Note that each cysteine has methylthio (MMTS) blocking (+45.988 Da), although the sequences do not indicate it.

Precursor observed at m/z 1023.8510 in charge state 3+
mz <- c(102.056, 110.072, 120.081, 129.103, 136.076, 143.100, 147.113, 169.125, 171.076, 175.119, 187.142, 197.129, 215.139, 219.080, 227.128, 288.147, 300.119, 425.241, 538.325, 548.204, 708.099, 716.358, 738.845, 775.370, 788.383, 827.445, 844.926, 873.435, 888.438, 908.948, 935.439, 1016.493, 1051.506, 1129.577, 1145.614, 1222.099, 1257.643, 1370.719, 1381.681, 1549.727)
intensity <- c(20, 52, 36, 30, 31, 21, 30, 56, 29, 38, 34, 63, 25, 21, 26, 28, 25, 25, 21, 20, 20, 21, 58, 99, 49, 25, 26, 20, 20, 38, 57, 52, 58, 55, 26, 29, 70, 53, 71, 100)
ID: STEPVIDLLGLDAPVPSTLTN(+0.98)GRPCSLEK
Estimated probability: 85%
Other candidates: none of these - 15%
Molecular formula: C132H221N33O46S2; Precursor error: -3.2 ppm; Share of listed intensity explained: 37%; Backbone bonds with an ion: 7 of 28; Source protein: Stromal membrane-associated protein 2 (SMAP2, Q5F413); Protein's organism: Gallus gallus; Neutral mass: 3068.531 Da
Fragment annotation:
1549.727	y14
775.370	y14 2+
1051.506	y20 2+
935.439	y8
908.948	y17 2+
147.113	y1
129.103	y1-H2O
1222.099	y23 2+
171.076	b2-H2O
425.241	int(PVID)
300.119	b3-H2O
538.325	int(PVIDL)
873.435	y16 2+
102.056	Imm-E

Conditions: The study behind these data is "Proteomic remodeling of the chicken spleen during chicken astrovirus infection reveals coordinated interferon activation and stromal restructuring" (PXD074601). The sample was taken from Gallus gallus. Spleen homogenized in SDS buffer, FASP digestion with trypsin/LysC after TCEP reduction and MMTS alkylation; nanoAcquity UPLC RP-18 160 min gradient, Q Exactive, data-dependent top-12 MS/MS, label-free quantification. The protease here was trypsin. The instrument used was Q Exactive.